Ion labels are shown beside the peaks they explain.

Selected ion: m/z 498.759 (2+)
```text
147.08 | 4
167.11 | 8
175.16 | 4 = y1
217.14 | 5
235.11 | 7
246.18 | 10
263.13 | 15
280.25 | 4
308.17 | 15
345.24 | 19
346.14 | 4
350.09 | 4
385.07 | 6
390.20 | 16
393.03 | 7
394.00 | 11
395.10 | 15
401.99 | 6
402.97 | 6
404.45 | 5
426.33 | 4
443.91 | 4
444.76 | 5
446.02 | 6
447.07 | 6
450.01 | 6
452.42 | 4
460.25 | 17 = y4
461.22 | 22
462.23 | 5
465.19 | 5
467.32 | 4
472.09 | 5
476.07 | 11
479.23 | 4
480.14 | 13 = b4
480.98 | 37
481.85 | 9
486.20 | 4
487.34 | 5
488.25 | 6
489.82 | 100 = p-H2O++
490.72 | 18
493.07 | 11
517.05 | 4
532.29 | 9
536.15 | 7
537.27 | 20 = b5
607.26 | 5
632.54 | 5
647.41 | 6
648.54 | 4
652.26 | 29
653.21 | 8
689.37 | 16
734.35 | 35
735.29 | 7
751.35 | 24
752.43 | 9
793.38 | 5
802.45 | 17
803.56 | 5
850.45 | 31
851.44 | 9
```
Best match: YSTKGGEVR
Confidence: 60%

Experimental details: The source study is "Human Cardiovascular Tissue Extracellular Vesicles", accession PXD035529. The study characterises the proteome of tissue-entrapped extracellular vesicles from human cardiovascular tissues to understand their role in vascular and valvular calcification. Vesicles were isolated from carotid arteries (endarterectomy tissue) and aortic valves, both normal and diseased, by enzymatic digestion, serial ultracentrifugation and density-gradient separation. The enzyme used for digestion was trypsin. Instrument: Orbitrap Fusion Lumos, CID. Fragment m/z values are accurate only to about 0.5.